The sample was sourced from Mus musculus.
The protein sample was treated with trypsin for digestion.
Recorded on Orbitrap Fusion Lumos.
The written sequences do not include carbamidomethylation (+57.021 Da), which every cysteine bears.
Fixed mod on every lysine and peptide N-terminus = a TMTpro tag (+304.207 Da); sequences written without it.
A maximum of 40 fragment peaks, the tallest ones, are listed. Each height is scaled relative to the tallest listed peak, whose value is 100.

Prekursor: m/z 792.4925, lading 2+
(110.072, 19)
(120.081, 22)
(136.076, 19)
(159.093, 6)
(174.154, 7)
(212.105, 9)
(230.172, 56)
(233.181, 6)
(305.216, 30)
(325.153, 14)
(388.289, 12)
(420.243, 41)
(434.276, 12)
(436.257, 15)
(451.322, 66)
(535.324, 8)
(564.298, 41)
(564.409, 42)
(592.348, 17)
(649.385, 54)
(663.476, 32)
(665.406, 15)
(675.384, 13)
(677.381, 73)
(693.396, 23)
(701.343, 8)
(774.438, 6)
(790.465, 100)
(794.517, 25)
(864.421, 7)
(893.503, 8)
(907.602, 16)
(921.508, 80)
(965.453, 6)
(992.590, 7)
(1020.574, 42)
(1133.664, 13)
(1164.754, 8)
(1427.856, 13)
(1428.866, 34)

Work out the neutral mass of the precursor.
M = (m/z − 1.00728) × 2 = 1582.970 Da.

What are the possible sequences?
DSGILMVLK, probability 99%

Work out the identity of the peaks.
790.465: b(5)
921.508: b(6)
677.381: b(4)
451.322: y(1)
649.385: a(4)
564.409: y(2)
1020.574: b(7)
420.243: b(1)
564.298: b(3)
663.476: y(3)
305.216: intact tag
794.517: y(4)
907.602: y(5)
1133.664: b(8)